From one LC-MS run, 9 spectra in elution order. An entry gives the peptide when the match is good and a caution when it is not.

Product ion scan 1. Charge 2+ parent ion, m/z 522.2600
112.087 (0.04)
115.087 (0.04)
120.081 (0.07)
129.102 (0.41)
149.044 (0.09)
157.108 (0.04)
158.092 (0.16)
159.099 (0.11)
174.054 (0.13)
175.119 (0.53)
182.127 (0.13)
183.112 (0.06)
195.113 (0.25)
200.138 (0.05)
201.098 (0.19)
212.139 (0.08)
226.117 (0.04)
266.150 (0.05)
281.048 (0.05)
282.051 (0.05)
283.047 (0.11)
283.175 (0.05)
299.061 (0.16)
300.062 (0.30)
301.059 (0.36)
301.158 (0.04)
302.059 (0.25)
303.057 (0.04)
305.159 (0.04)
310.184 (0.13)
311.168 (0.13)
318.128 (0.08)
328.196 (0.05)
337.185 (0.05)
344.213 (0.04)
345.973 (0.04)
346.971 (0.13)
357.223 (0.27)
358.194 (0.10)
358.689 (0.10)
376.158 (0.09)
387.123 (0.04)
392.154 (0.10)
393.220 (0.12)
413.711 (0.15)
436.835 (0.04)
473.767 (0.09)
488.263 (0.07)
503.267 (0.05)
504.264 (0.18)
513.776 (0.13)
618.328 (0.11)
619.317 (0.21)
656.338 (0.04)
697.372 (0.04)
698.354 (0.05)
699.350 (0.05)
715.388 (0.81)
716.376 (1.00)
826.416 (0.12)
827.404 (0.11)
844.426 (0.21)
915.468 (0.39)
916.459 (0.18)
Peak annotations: none
Putative peptide: unknown

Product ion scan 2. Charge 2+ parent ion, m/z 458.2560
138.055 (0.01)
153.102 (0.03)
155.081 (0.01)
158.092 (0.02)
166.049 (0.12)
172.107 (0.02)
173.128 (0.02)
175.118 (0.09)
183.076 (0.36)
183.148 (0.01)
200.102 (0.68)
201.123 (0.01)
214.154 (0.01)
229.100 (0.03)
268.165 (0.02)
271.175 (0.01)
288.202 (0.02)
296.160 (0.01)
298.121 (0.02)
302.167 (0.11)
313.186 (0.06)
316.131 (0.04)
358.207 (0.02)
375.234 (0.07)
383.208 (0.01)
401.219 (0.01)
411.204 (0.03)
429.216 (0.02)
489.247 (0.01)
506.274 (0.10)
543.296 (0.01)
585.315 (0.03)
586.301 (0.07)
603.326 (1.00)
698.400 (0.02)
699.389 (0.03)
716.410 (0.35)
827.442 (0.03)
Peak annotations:
* 175.118 = y(1) +R
* 288.202 = y(2) +I
* 375.234 = y(3) +S
* 506.274 = y(4) +M
* 603.326 = y(5) +P
* 302.167 = y(5)^2+
* 716.410 = y(6) +L
* 200.102 = b(2) +AQ
* 313.186 = b(3) +L
* 158.092 = y(1)-17
* 271.175 = y(2)-17
* 358.207 = y(3)-17
* 489.247 = y(4)-17
* 585.315 = y(5)-18
* 586.301 = y(5)-17
* 698.400 = y(6)-18
* 699.389 = y(6)-17
* 827.442 = y(7)-17
* 183.076 = b(2)-17
* 296.160 = b(3)-17
* 172.107 = a(2)
* 173.128 = internal SI-28
* 201.123 = internal SI
* 229.100 = internal PM
* 298.121 = internal PMS-18
* 316.131 = internal PMS
* 429.216 = internal LPMS
Putative peptide: AQLPMSIR (prob. 99%)
Mods: none | Share of listed intensity explained: 92% | Protein match: AT-rich interactive domain-containing protein 3A (ARID3A, Q99856) | Organism: Homo sapiens

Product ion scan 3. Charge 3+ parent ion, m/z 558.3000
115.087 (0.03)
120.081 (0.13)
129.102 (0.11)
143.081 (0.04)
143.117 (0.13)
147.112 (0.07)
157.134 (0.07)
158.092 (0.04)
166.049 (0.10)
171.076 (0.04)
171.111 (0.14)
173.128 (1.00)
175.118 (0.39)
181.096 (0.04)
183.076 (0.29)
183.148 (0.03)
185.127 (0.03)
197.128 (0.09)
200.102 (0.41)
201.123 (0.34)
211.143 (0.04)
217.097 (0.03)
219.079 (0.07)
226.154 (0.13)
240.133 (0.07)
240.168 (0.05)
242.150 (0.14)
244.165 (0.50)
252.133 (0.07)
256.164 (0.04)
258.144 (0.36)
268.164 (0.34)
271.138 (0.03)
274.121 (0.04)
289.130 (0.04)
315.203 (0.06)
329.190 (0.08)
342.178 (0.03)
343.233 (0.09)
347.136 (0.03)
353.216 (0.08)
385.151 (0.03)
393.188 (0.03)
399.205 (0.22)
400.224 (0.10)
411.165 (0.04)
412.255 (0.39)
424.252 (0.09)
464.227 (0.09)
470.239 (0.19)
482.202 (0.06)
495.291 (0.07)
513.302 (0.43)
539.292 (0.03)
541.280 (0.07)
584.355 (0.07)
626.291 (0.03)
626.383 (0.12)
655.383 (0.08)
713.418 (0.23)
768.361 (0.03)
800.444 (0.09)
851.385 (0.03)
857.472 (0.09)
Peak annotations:
* 147.112 = y(1) +K
* 244.165 = y(2) +P
* 315.203 = y(3) +A
* 412.255 = y(4) +P
* 626.383 = y(6) +IT
* 713.418 = y(7) +S
* 800.444 = y(8) +S
* 857.472 = y(9) +G
* 201.123 = b(2) +SL
* 258.144 = b(3) +G
* 513.302 = b(6) +LAA
* 129.102 = y(1)-18
* 226.154 = y(2)-18
* 240.133 = b(3)-18
* 353.216 = b(4)-18
* 424.252 = b(5)-18
* 495.291 = b(6)-18
* 173.128 = a(2)
* 115.087 = internal AA-28
* 143.081 = internal AA
* 143.117 = internal LG-28
* 157.134 = internal LA-28
* 171.111 = internal LG
* 185.127 = internal LA
* 242.150 = internal GLA
* 256.164 = internal LAA
Putative peptide: SLGLAASTNGSSITPAPK isolated at M+1 (prob. 85%) / SLGLAASTN[Deamidated]GSSITPAPK (prob. 5%)
Either deamidation, or the instrument picked a heavier isotope.
Mods: none | Share of listed intensity explained: 57% | Protein match: AT-rich interactive domain-containing protein 3A (ARID3A, Q99856) | Organism: Homo sapiens

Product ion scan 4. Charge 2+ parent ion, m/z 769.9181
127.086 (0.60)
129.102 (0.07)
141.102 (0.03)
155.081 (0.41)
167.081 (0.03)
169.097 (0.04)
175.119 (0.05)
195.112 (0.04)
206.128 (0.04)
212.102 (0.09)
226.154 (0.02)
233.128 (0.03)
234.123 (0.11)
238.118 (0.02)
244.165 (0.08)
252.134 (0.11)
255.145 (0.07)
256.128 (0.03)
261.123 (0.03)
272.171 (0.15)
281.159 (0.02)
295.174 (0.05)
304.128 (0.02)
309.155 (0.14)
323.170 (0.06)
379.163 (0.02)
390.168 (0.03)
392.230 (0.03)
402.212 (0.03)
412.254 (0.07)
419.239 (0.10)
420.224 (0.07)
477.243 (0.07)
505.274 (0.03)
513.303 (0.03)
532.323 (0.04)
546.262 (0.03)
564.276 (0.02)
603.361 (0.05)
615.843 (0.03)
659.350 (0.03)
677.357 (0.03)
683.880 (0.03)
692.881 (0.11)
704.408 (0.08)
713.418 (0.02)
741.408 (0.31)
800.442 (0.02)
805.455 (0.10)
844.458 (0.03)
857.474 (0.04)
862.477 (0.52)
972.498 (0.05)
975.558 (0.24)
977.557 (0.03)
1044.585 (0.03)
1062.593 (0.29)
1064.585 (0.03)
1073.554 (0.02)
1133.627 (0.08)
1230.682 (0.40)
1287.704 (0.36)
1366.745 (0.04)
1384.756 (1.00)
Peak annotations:
* 175.119 = y(1) +R
* 272.171 = y(2) +P
* 419.239 = y(3) +F
* 532.323 = y(4) +L
* 603.361 = y(5) +A
* 704.408 = y(6) +T
* 805.455 = y(7) +T
* 862.477 = y(8) +G
* 975.558 = y(9) +L
* 1062.593 = y(10) +S
* 1133.627 = y(11) +A
* 1230.682 = y(12) +P
* 615.843 = y(12)^2+
* 1287.704 = y(13) +G
* 1384.756 = y(14) +P
* 692.881 = y(14)^2+
* 741.408 = y(15)^2+ +P
* 155.081 = b(2) +GP
* 252.134 = b(3) +P
* 309.155 = b(4) +G
* 477.243 = b(6) +PA
* 564.276 = b(7) +S
* 677.357 = b(8) +L
* 255.145 = y(2)-17
* 402.212 = y(3)-17
* 844.458 = y(8)-18
* 1044.585 = y(10)-18
* 1366.745 = y(14)-18
* 683.880 = y(14)-18^2+
* 234.123 = b(3)-18
* 546.262 = b(7)-18
* 659.350 = b(8)-18
* 127.086 = a(2)
* 281.159 = a(4)
* 141.102 = internal PA-28
* 169.097 = internal PA
* 195.112 = internal PP
* 238.118 = internal PAS-18
* 256.128 = internal PAS
* 323.170 = internal PGPA
* 420.224 = internal PPGPA
Putative peptide: GPPGPASLGTTALFPR (prob. 99%)
Mods: none | Share of listed intensity explained: 87% | Protein match: AT-rich interactive domain-containing protein 3A (ARID3A, Q99856) | Organism: Homo sapiens

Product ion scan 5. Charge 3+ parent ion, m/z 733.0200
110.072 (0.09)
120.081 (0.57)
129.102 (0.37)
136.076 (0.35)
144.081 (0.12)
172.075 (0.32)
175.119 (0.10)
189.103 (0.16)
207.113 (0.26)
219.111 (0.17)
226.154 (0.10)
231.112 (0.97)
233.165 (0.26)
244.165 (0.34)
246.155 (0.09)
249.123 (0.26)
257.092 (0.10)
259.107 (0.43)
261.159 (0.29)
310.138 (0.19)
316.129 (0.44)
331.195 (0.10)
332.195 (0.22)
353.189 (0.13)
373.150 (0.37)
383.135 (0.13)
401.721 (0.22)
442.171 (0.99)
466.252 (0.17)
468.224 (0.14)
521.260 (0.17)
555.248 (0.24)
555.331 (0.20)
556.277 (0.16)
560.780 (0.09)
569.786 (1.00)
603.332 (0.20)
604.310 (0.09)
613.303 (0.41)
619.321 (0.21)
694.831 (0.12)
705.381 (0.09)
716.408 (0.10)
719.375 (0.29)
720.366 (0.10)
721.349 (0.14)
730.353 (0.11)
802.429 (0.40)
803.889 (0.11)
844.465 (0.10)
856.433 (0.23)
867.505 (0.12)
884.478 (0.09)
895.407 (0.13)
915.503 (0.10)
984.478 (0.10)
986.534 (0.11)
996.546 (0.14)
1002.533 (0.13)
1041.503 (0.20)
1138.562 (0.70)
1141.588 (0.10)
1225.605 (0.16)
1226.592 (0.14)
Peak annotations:
* 244.165 = y(2) +PK
* 331.195 = y(3) +S
* 719.375 = y(7)
* 856.433 = y(8) +H
* 1041.503 = y(11) +GGA
* 521.260 = y(11)^2+
* 1138.562 = y(12) +P
* 569.786 = y(12)^2+
* 1225.605 = y(13) +S
* 613.303 = y(13)^2+
* 694.831 = y(14)^2+ +Y
* 730.353 = y(15)^2+ +A
* 803.889 = y(16)^2+ +F
* 129.102 = y(1)-18
* 226.154 = y(2)-18
* 560.780 = y(12)-18^2+
* 721.349 = y(15)-18^2+
* 259.107 = b(2)-18
* 316.129 = b(3)-18
* 373.150 = b(4)-18
* 249.123 = a(2)
* 219.111 = internal FA
* 233.165 = internal LF-28
* 261.159 = internal LF
* 332.195 = internal LFA
* 110.072 = Imm-H
* 120.081 = Imm-F
* 136.076 = Imm-Y
Putative peptide: [Acetyl]-SFGGSLFAYSPGGAHGMLSSPK (prob. 90%)
Mods: acetylation on the N-terminus | Share of listed intensity explained: 53% | Protein match: AT-rich interactive domain-containing protein 3A (ARID3A, Q99856) | Organism: Homo sapiens

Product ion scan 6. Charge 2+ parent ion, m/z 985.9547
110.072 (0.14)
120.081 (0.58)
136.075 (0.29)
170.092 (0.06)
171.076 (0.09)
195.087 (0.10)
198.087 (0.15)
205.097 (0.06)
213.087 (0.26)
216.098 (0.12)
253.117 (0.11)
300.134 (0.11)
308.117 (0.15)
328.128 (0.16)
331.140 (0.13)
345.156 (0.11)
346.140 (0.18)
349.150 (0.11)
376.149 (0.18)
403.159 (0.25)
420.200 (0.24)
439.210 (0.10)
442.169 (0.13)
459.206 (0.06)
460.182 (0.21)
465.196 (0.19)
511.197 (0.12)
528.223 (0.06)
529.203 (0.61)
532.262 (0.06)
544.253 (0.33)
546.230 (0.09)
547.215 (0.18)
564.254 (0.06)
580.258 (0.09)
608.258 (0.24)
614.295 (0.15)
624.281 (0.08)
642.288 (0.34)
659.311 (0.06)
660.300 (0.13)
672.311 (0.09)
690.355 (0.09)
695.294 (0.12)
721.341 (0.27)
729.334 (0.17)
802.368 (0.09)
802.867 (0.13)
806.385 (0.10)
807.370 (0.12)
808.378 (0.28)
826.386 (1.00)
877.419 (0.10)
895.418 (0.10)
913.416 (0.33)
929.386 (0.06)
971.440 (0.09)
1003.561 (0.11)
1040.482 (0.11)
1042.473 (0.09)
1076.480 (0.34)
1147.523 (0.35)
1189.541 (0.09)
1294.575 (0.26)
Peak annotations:
* 544.253 = y(5)
* 672.311 = y(7) +GA
* 729.334 = y(8) +G
* 826.386 = y(9) +P
* 913.416 = y(10) +S
* 1076.480 = y(11) +Y
* 1147.523 = y(12) +A
* 1294.575 = y(13) +F
* 216.098 = b(2) +QS
* 808.378 = y(9)-18
* 198.087 = b(2)-18
* 345.156 = b(3)-18
* 346.140 = b(3)-17
* 403.159 = b(4)-17
* 460.182 = b(5)-17
* 546.230 = b(6)-18
* 547.215 = b(6)-17
* 659.311 = b(7)-18
* 660.300 = b(7)-17
* 806.385 = b(8)-18
* 807.370 = b(8)-17
* 877.419 = b(9)-18
* 1040.482 = b(10)-18
* 802.368 = b(17)-18^2+
* 195.087 = internal HG
* 205.097 = internal FG
* 349.150 = internal SFGG
* 420.200 = internal PGGAH
* 439.210 = internal HGML
* 110.072 = Imm-H
* 120.081 = Imm-F
* 136.075 = Imm-Y
* 802.867 = b(17)-18^2+ isotope
Putative peptide: QSFGGSLFAYSPGGAHGMLS (prob. 90%)
Mods: none | Share of listed intensity explained: 61% | Protein match: AT-rich interactive domain-containing protein 3A (ARID3A, Q99856) | Organism: Homo sapiens

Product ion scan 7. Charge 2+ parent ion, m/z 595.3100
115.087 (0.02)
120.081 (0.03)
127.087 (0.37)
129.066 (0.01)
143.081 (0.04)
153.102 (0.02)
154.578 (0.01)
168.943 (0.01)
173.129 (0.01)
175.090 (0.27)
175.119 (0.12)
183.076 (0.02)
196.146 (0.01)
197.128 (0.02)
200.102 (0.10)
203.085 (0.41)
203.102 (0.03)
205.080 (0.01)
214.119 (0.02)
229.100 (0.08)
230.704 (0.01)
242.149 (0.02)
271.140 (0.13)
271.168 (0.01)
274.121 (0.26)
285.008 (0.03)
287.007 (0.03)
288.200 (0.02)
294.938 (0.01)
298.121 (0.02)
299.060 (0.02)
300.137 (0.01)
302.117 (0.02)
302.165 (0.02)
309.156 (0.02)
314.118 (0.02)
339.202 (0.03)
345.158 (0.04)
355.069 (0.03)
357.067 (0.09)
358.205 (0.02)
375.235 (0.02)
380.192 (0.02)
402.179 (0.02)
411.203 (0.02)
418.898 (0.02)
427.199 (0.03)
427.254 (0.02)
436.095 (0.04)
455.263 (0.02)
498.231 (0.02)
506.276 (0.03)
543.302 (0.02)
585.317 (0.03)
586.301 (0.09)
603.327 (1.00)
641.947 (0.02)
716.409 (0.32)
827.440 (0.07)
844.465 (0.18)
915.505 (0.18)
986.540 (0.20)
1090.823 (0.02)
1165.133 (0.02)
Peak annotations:
* 175.119 = y(1) +R
* 288.200 = y(2) +I
* 375.235 = y(3) +S
* 506.276 = y(4) +M
* 603.327 = y(5) +P
* 302.165 = y(5)^2+
* 716.409 = y(6) +L
* 844.465 = y(7) +Q
* 915.505 = y(8) +A
* 986.540 = y(9) +A
* 203.085 = b(2) +AM
* 274.121 = b(3) +A
* 345.158 = b(4) +A
* 586.301 = b(6) +QL
* 358.205 = y(3)-17
* 585.317 = y(5)-18
* 827.440 = y(7)-17
* 175.090 = a(2)
* 115.087 = internal AA-28
* 143.081 = internal AA
* 200.102 = internal AQ
* 229.100 = internal PM
* 242.149 = internal QL
* 271.140 = internal AAQ
* 339.202 = internal QLP
* 402.179 = internal MAAQ
Putative peptide: AMAAQLPMSIR isolated at M+1 (prob. 90%)
Mods: none | Share of listed intensity explained: 76% | Protein match: AT-rich interactive domain-containing protein 3A (ARID3A, Q99856) | Organism: Homo sapiens

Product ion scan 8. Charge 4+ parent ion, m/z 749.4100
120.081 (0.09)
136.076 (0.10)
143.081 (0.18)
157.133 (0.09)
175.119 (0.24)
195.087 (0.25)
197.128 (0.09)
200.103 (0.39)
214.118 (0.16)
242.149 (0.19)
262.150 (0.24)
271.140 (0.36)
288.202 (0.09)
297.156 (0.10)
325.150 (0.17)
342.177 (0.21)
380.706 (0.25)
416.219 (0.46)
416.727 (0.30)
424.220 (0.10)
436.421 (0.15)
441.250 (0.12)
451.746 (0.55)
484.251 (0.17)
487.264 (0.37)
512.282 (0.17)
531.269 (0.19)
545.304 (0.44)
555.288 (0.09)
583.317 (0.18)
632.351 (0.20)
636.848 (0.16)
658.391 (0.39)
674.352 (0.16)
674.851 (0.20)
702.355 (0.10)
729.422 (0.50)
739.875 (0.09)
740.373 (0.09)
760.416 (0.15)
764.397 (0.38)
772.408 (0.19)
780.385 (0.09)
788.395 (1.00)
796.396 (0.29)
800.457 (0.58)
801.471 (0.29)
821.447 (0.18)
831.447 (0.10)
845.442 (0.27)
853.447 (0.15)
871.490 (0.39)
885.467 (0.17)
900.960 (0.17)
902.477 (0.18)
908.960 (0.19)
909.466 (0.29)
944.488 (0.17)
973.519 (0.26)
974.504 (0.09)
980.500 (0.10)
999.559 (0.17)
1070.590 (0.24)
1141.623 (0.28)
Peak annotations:
* 175.119 = y(1) +R
* 288.202 = y(2) +L
* 545.304 = y(4) +EQ
* 658.391 = y(5) +L
* 729.422 = y(6) +A
* 800.457 = y(7) +A
* 871.490 = y(8) +A
* 999.559 = y(9) +Q
* 1070.590 = y(10) +A
* 1141.623 = y(11) +A
* 195.087 = b(2) +GH
* 632.351 = b(7)
* 760.416 = b(8) +Q
* 380.706 = b(8)^2+
* 831.447 = b(9) +A
* 416.219 = b(9)^2+
* 902.477 = b(10) +A
* 451.746 = b(10)^2+
* 973.519 = b(11) +A
* 487.264 = b(11)^2+
* 885.467 = b(10)-17
* 143.081 = internal AA
* 197.128 = internal PV
* 200.103 = internal AQ
* 214.118 = internal AAA
* 242.149 = internal QL
* 271.140 = internal AAQ
* 342.177 = internal AAQA
Putative peptide: GHPVVAAQAAAVQAAAAQAAVAAQAAALEQLR (prob. 99%)
Mods: none | Share of listed intensity explained: 53% | Protein match: AT-rich interactive domain-containing protein 3A (ARID3A, Q99856) | Organism: Homo sapiens

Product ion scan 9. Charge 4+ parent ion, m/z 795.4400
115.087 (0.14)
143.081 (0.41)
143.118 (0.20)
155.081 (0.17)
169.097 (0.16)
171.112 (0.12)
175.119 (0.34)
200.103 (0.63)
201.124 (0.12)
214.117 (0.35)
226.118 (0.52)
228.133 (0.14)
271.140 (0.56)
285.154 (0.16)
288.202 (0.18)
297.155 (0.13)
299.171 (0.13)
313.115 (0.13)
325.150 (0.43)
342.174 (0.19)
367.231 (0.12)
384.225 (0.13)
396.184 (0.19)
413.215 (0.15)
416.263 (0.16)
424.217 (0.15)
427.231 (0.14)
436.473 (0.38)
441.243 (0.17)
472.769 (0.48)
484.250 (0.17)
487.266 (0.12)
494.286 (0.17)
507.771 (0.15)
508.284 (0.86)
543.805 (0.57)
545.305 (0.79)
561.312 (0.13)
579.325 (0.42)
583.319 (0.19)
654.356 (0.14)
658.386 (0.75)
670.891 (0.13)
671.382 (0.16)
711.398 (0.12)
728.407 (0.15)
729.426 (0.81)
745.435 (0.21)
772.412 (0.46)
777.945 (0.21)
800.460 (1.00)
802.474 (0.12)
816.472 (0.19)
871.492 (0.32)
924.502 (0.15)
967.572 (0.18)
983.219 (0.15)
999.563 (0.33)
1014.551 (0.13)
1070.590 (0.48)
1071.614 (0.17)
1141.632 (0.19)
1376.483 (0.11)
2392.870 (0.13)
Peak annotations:
* 175.119 = y(1) +R
* 288.202 = y(2) +L
* 416.263 = y(3) +Q
* 545.305 = y(4) +E
* 658.386 = y(5) +L
* 729.426 = y(6) +A
* 800.460 = y(7) +A
* 871.492 = y(8) +A
* 999.563 = y(9) +Q
* 1070.590 = y(10) +A
* 1141.632 = y(11) +A
* 745.435 = b(8)
* 816.472 = b(9) +A
* 472.769 = b(10)^2+ +Q
* 508.284 = b(11)^2+ +A
* 543.805 = b(12)^2+ +A
* 579.325 = b(13)^2+ +A
* 728.407 = b(16)^2+ +VQA
* 115.087 = internal AA-28
* 143.081 = internal AA
* 143.118 = internal VA-28
* 171.112 = internal VA
* 200.103 = internal AQ
* 214.117 = internal AAA
* 228.133 = internal VQ
* 271.140 = internal AAQ
* 285.154 = internal AAAA
* 299.171 = internal AVQ
* 367.231 = internal PVVA
Putative peptide: LAGHPVVAAQAAAVQAAAAQAAVAAQAAALEQLR (prob. 99%)
Mods: none | Share of listed intensity explained: 63% | Protein match: AT-rich interactive domain-containing protein 3A (ARID3A, Q99856) | Organism: Homo sapiens

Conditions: Origin (species): Homo sapiens. Fragmentation was carried out by HCD.